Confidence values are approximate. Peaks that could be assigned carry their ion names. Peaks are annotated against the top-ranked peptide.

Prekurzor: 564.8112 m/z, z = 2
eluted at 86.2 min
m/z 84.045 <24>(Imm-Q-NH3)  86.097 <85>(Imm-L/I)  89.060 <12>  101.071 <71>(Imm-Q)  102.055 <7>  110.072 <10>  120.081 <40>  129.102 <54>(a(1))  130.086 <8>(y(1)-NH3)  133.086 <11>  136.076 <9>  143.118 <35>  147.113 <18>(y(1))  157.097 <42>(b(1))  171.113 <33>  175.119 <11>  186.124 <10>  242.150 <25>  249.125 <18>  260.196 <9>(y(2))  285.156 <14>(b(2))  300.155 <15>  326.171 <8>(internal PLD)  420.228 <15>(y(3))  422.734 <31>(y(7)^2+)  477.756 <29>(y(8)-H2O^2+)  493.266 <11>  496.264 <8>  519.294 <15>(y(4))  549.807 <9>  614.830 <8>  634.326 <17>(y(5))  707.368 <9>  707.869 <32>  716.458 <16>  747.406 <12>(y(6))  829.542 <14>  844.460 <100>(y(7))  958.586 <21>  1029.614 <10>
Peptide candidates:
  (carb)-IQPLDVC(cam)IK [very likely, 90%]
Modified residues: carbamylation on the N-terminus and carbamidomethylation on C7
Calculated monoisotopic mass: 1127.6009 Da
Mass error: +6.2 ppm
From protein: Pogo transposable element with ZNF domain (POGZ, Q7Z3K3)
Position in protein: 1261-1269
Protein's organism: Homo sapiens

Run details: The sample originates from Homo sapiens. Experimental condition: strain: U2OS; treatment: hydroxyurea; time: 24 h; extract: His10-SUMO-2 conjugate purification (denaturing). Cleaved with trypsin. Tandem mass spectra were obtained by HCD.